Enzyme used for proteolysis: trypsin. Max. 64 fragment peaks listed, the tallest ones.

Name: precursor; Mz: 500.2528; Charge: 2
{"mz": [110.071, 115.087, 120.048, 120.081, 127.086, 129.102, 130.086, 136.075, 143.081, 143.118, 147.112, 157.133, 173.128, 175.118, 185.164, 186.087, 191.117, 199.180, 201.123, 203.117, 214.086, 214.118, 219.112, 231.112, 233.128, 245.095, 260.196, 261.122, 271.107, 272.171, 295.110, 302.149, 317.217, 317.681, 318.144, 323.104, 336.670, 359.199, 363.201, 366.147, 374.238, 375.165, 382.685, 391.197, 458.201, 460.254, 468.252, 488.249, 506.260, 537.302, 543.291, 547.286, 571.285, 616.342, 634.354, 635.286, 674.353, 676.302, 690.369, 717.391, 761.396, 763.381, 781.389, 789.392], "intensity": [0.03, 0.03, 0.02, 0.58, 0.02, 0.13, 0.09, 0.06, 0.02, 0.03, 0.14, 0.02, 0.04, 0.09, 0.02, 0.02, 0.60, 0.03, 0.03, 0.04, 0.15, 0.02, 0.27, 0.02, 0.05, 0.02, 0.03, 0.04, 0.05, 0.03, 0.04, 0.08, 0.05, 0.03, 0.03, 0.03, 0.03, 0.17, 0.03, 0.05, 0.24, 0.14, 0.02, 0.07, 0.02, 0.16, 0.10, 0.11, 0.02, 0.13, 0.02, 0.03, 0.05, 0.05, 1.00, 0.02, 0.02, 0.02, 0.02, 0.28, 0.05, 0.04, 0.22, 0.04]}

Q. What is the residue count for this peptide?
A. It has 9 residues.

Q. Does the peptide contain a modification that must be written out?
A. Yes. Modification(s): oxidation on M3.

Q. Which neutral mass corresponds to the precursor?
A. Using (m/z − 1.00728) × 2, the mass is 998.491 Da.

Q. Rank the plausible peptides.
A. AFM(ox)PYGGIK
Posterior probability: 0.99

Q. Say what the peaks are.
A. y1 +K at 147.11; y2 +I at 260.20; y3 +G at 317.22; y4 +G at 374.24; y5 +Y at 537.30; y6 +P at 634.35; y6 2+ at 317.68; y7 +M(ox) at 781.39; y7 2+ at 391.20; b2 +AF at 219.11; b3 +M(ox) at 366.15; y1-H2O at 129.10; y1-NH3 at 130.09; y7-CH4SO at 717.39; y7-CH4SO 2+ at 359.20; y7-NH3 2+ at 382.69; b3-CH4SO at 302.15; b8-CH4SO at 789.39; a2 at 191.12; p-CH4SO 2+ at 468.25; int(PY-CO) at 233.13; int(M(ox)P) at 245.10; int(PY) at 261.12; int(FM(ox)) at 295.11; int(PYG) at 318.14; int(PYGG) at 375.17; int(PYGGI) at 488.25; Imm-F at 120.08; Imm-Y at 136.08